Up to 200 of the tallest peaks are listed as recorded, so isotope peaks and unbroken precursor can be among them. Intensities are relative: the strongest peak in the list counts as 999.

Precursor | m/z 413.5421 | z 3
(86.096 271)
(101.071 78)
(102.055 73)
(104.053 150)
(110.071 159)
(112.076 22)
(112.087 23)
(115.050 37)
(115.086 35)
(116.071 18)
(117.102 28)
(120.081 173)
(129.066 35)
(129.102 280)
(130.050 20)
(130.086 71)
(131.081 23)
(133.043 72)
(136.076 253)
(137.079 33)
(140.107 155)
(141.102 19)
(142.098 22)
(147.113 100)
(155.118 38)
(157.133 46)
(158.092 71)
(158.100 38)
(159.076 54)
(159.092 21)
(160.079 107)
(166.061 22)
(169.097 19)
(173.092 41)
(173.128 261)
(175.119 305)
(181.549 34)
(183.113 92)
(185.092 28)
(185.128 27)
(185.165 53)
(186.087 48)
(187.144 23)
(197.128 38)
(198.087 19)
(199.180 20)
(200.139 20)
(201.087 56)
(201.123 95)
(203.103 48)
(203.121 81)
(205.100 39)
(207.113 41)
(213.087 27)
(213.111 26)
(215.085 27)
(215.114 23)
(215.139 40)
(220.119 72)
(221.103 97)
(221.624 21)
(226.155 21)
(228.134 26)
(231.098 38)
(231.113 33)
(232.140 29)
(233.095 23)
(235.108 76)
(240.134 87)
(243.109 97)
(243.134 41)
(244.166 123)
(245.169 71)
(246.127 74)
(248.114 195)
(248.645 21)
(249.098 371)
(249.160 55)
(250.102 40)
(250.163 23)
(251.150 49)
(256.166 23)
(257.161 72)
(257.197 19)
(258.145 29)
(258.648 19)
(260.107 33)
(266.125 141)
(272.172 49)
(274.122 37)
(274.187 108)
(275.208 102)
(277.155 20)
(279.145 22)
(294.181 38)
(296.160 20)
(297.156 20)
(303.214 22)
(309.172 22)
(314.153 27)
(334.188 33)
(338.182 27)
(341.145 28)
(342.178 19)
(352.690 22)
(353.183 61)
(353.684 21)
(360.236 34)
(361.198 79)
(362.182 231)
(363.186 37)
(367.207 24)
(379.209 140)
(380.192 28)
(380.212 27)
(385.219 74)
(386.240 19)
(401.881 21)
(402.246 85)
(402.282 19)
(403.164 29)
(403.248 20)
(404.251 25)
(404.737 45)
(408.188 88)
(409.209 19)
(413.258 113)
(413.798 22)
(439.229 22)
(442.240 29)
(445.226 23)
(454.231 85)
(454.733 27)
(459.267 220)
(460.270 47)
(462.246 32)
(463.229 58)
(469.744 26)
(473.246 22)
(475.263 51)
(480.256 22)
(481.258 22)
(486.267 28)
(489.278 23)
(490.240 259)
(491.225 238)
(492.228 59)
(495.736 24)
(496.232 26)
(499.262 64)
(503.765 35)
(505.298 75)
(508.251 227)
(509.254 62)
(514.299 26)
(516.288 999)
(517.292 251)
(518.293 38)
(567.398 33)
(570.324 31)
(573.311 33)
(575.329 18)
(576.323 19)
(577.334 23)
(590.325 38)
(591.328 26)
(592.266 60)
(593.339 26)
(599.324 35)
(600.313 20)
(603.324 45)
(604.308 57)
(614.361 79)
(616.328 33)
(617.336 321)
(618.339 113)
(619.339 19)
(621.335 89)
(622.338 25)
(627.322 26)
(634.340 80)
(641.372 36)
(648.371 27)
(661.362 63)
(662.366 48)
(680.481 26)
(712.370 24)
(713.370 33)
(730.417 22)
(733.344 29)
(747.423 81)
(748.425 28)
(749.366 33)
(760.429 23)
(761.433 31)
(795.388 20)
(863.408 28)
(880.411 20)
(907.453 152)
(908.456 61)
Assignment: MTVC(+57.02)LETEKK
Estimated probability: 90%
Observed mass: 1237.604 Da | Stretches of unproven order: M1-T2
Labelled peaks: [(147.113, "y1+"), (275.208, "y2+"), (404.251, "y3+"), (505.298, "y4+"), (634.340, "y5+"), (747.423, "y6+"), (907.453, "y7+"), (454.231, "y7++"), (503.765, "y8++"), (233.095, "b2+"), (129.102, "y1-H2O+"), (130.086, "y1-NH3+"), (257.197, "y2-H2O+"), (386.240, "y3-H2O+"), (616.328, "y5-H2O+"), (445.226, "y7-H2O++"), (215.085, "b2-H2O+"), (314.153, "b3-H2O+"), (205.100, "a2+"), (86.096, "L/I immonium"), (102.055, "E immonium"), (104.053, "M immonium"), (133.043, "C(cam) immonium"), (454.733, "y7++ M+1"), (748.425, "y6+ M+1"), (908.456, "y7+ M+1")]
Likely co-fragmented peptide: QHLEITGGQVR (3+), giving y1+ 175.119, b2+ 266.125, y2+ 274.187, b3+ 379.209, y3+ 402.246, y4+ 459.267, b4+ 508.251, y5+ 516.288, y6+ 617.336, b5+ 621.335, y7+ 730.417

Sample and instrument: Species in the dataset: Escherichia coli and Homo sapiens. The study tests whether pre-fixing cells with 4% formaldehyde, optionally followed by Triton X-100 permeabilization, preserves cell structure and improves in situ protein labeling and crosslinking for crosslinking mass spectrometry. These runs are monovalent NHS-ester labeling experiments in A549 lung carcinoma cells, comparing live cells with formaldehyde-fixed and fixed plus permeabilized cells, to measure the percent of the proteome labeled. Sample conditions: strain: A549; material: cells; treatment: no fixation; dose: 1 mM labeling reagent; time: 30 min labeling; medium: Ham's F-12K with 10% FBS. Cleavage enzyme: trypsin. For these measurements the instrument was Orbitrap Eclipse and fragmentation was done by HCD.